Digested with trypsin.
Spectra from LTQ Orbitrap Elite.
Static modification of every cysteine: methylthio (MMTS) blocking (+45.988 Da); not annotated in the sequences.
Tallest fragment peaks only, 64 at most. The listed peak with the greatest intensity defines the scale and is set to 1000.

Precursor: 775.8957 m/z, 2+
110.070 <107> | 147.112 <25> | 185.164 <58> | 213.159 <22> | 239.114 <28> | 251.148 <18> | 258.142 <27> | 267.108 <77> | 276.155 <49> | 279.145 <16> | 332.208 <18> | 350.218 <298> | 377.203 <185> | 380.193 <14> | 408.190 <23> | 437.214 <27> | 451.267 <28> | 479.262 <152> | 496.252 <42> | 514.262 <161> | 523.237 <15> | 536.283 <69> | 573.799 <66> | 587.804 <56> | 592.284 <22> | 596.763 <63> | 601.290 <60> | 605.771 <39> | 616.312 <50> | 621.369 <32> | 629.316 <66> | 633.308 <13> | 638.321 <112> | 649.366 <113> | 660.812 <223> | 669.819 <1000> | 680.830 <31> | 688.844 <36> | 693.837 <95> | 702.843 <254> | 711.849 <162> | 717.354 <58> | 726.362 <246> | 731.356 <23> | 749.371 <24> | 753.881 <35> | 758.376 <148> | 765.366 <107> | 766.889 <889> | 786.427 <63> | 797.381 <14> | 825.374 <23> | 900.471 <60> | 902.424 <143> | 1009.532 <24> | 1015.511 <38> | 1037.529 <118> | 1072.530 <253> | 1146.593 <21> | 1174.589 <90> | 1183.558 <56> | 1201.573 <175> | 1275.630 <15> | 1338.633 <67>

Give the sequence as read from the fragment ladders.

The precursor ion (m/z 775.8957, charge 2+) has a neutral mass of 1549.777 Da.

Start at 19.018 (water plus a proton) and follow the y series from the C-terminus:
y1 147.112: +128.094 = K
y2 276.155: +129.043 = E
y3 377.203: +101.048 = T
y4 514.262: +137.059 = H
y6 765.366: +251.104 = a gap that may be H + N (this step gives no order)
y7 902.424: +137.058 = H
y8 1015.511: +113.087 = L/I
y9 1072.530: +57.019 = G
y10 1201.573: +129.043 = E
y11 1338.633: +137.060 = H
What remains between the final y ion and the whole peptide (MH+)? 212.15 = a gap that may be L/I + V (this step gives no order)

b series from the N-terminal end, starting value H+ (1.007):
b2 213.159: +212.152 = a gap that may be L/I + V (this step gives no order)
b3 350.218: +137.059 = H
b4 479.262: +129.044 = E
b5 536.283: +57.021 = G
b6 649.366: +113.083 = L/I
b7 786.427: +137.061 = H
b8 900.471: +114.044 = N
b9 1037.529: +137.058 = H
b10 1174.589: +137.060 = H
b11 1275.630: +101.041 = T
Mass difference, last b ion to MH+ minus H2O: 257.14 = a gap that may be E + K, or R + T (this step gives no order)

The steps fix <212.152>HEGLHNHHTEK, where a mass stands for residues that they leave open. Read L as L or I.

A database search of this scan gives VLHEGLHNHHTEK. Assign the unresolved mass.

VL accounts for the 212.152 gap (calc. 212.152).
Whole peptide: calculated 1549.775 Da, measured 1549.777.

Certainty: 0.99
Peak identities: y11^2+ (669.819), parent-H2O^2+ (766.889), b3 (350.218), b12^2+ (702.843), y9 (1072.530), y12^2+ (726.362), y11-H2O^2+ (660.812), y3 (377.203), y10 (1201.573), y4 (514.262), b4 (479.262), y7 (902.424), b9 (1037.529), b6 (649.366), b11^2+ (638.321), y6 (765.366), imm. H (110.070), b12-H2O^2+ (693.837), b10 (1174.589), internal HE (267.108), b5 (536.283), y11 (1338.633), b11-H2O^2+ (629.316), b7 (786.427), b8 (900.471), y10^2+ (601.290), y12-H2O^2+ (717.354), a2 (185.164), y10-H2O (1183.558), y2 (276.155), y4-H2O (496.252), y8 (1015.511), a6 (621.369), a4 (451.267), internal HT (239.114), internal LHEG (437.214), y1 (147.112), a9 (1009.532), y10-H2O^2+ (592.284), b2 (213.159), a10 (1146.593), b3-H2O (332.208), b11 (1275.630), internal LHE (380.193), y5-H2O (633.308)